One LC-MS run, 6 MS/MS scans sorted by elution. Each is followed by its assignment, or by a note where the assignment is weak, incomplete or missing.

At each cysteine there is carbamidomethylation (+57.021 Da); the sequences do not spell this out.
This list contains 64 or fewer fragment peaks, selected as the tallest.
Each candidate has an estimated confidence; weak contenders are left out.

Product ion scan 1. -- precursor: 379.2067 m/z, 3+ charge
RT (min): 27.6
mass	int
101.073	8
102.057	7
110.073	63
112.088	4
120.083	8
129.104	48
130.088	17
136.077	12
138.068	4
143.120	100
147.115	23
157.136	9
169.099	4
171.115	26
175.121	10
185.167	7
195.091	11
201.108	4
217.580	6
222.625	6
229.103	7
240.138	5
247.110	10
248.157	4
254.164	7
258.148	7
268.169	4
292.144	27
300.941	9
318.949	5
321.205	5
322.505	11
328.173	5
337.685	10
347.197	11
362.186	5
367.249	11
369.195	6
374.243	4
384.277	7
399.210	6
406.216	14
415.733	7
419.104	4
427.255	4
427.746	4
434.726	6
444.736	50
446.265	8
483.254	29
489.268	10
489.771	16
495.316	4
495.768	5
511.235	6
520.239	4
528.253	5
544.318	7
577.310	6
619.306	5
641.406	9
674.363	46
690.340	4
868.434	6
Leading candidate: AVPGHPMVAEK
Assignment confidence: near certain, 99%
Share of listed intensity explained: 64%
Peptide ends: one end was not made by the enzyme
Labelled peaks: 102.057 E immonium | 110.073 H immonium | 129.104 y1-H2O | 130.088 y1-NH3 | 143.120 a2 | 147.115 y1 | 171.115 b2 | 195.091 int(GH) | 201.108 int(PM-CO) | 222.625 b5-H2O²⁺ | 229.103 int(PM) | 258.148 y2-H2O | 268.169 b3 | 292.144 int(PGH) | 322.505 y9³⁺ | 328.173 int(PMV) | 337.685 y6²⁺ | 347.197 y3 | 399.210 int(PMVA) | 406.216 y7²⁺ | 434.726 y8²⁺ | 446.265 y4 | 483.254 y9²⁺ | 520.239 int(PGHPM) | 528.253 int(PMVAE) | 577.310 y5 | 619.306 int(PGHPMV) | 674.363 y6

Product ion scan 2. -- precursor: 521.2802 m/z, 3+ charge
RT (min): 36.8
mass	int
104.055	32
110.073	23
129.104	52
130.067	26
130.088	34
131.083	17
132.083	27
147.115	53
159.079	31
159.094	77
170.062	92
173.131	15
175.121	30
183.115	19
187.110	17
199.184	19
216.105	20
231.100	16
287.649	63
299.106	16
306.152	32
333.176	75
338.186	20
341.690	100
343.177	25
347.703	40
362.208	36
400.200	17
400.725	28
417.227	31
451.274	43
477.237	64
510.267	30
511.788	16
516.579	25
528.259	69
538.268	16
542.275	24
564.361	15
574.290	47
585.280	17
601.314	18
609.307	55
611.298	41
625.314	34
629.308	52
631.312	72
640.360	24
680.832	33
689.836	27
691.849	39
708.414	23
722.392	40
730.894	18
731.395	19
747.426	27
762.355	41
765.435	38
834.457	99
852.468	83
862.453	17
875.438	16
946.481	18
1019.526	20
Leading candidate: RADGQTVS[-18.0106]GGSILYR
Assignment confidence: toss-up, 50%
Could also be: RADGQT[-18.0106]VSGGSILYR - toss-up, 40%; other - long shot, 10%
Labelled peaks (first sequence): 175.121 y1 | 306.152 b6-H2O²⁺ | 338.186 y2 | 343.177 b3 | 400.200 b4 | 451.274 y3 | 528.259 b5 | 564.361 y4 | 601.314 a6 | 611.298 b6-H2O | 629.308 b6 | 708.414 y6 | 747.426 y7-H2O | 765.435 y7 | 834.457 y8

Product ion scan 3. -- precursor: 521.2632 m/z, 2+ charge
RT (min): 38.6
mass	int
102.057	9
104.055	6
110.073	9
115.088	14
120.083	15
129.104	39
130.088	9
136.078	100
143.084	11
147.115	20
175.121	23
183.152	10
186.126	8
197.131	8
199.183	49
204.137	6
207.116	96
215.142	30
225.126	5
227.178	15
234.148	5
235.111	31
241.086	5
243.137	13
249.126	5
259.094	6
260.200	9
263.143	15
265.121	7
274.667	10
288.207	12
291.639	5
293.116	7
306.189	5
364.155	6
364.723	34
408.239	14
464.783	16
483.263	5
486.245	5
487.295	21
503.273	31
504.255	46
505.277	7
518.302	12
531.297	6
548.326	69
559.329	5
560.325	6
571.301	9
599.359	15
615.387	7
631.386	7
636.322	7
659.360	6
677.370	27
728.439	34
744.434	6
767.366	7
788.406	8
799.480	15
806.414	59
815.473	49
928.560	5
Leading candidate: AYEEPYLR as its M+1 isotope
Assignment confidence: near certain, 99%
Share of listed intensity explained: 40%
Labelled peaks: 102.057 E immonium | 136.078 Y immonium | 175.121 y1 | 207.116 a2 | 235.111 b2 | 274.667 y4²⁺ | 288.207 y2 | 364.155 b3 | 531.297 y4-NH3 | 548.326 y4 | 659.360 y5-H2O | 677.370 y5 | 788.406 y6-H2O | 806.414 y6

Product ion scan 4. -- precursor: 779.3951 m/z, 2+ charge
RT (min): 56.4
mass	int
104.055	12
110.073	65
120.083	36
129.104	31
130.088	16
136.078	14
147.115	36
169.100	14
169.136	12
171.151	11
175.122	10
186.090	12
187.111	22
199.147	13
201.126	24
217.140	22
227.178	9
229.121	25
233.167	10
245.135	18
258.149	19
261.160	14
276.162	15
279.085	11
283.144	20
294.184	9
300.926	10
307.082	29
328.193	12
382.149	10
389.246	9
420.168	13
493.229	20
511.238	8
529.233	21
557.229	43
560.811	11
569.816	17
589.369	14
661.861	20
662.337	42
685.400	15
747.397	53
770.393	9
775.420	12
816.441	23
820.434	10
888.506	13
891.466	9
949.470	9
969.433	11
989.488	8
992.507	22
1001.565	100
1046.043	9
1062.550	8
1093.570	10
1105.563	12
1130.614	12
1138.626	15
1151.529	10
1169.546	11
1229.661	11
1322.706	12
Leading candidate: [+27.9949]-MM[+15.9949]LHPSIDSLLEK
Assignment confidence: toss-up, 60%
Could also be: [+27.9949]-M[+15.9949]MLHPSIDSLLEK - long shot, 25%; other - long shot, 15%
Labelled peaks (first sequence): 104.055 M immonium | 110.073 H immonium | 129.104 y1-H2O | 130.088 y1-NH3 | 147.115 y1 | 258.149 y2-H2O | 276.162 y2 | 279.085 a2 | 307.082 b2 | 389.246 y3 | 420.168 b3 | 493.229 b4-CH4SO | 529.233 a4 | 557.229 b4 | 560.811 y10-H2O²⁺ | 569.816 y10²⁺ | 589.369 y5 | 747.397 p-CH4SO²⁺ | 770.393 p-H2O²⁺ | 969.433 b8 | 1001.565 y9 | 1138.626 y10 | 1151.529 b10-H2O | 1169.546 b10

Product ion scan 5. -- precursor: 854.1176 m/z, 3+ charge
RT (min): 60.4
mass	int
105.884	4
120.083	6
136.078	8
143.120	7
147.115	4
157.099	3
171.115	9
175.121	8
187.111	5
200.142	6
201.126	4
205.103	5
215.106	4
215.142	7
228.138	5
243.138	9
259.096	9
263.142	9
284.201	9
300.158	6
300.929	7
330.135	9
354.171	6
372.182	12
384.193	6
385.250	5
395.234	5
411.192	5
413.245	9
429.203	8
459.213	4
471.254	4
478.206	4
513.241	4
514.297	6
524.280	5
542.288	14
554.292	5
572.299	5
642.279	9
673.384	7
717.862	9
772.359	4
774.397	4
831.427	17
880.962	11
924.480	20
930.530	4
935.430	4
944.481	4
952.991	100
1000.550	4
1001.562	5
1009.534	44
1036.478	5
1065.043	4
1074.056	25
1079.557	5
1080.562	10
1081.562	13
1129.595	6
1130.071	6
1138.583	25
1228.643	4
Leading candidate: LGIEELGSVNLGAIEEFDRVNER as its M+1 isotope
Assignment confidence: near certain, 99%
Share of listed intensity explained: 72%
Labelled peaks: 120.083 F immonium | 143.120 a2 | 171.115 b2 | 175.121 y1 | 187.111 int(SV) | 200.142 int(NL-CO) | 215.142 int(IE-CO) | 228.138 int(NL) | 243.138 int(IE) | 259.096 int(EE) | 284.201 b3 | 300.158 int(GIE) | 354.171 int(IEE-H2O) | 372.182 int(IEE) | 385.250 a4 | 395.234 b4-H2O | 413.245 b4 | 429.203 int(GIEE) | 514.297 a5 | 524.280 b5-H2O | 542.288 b5 | 673.384 y5 | 717.862 y12²⁺ | 831.427 y14²⁺ | 880.962 y15²⁺ | 924.480 y16²⁺ | 944.481 y17-NH3²⁺ | 952.991 y17²⁺ | 1009.534 y18²⁺ | 1065.043 y19-H2O²⁺ | 1074.056 y19²⁺ | 1130.071 y20-NH3²⁺ | 1138.583 y20²⁺

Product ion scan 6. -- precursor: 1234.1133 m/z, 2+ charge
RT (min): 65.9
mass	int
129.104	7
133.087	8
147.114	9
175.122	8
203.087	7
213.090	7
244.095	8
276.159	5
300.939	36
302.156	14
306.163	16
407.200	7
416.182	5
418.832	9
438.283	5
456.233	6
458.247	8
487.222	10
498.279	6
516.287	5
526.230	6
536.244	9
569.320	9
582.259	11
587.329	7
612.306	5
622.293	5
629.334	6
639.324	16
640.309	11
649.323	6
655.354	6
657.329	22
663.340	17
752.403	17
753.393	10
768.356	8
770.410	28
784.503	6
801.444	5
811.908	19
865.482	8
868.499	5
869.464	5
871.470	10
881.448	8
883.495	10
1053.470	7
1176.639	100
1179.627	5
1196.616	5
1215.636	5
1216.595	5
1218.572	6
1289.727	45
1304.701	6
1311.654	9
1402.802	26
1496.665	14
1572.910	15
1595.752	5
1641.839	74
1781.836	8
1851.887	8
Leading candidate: MAVLTAVNAVSDQLEM[+15.9949]QIEMEK as its M+1 isotope
Assignment confidence: toss-up, 50%
Could also be: MAVLTAVN[+0.9840]AVSDQLEM[+15.9949]QIEMEK - long shot, 35%
Labelled peaks (first sequence): 129.104 y1-H2O | 147.114 y1 | 203.087 b2 | 276.159 y2 | 302.156 b3 | 407.200 y3 | 498.279 b5-H2O | 516.287 b5 | 536.244 y4 | 569.320 b6-H2O | 587.329 b6 | 649.323 y5 | 871.470 b9 | 1053.470 y8 | 1496.665 y12 | 1595.752 y13

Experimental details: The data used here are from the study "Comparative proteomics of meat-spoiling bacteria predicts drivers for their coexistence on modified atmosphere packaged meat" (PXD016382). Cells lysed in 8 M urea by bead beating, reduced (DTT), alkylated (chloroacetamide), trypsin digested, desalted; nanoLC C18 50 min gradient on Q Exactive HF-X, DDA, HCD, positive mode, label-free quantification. Recorded for this sample: material: bacterial cells; medium: meat simulation medium; time: exponential growth phase. The digesting enzyme was trypsin. Fragmentation was carried out by HCD, with Q Exactive HF-X as the instrument.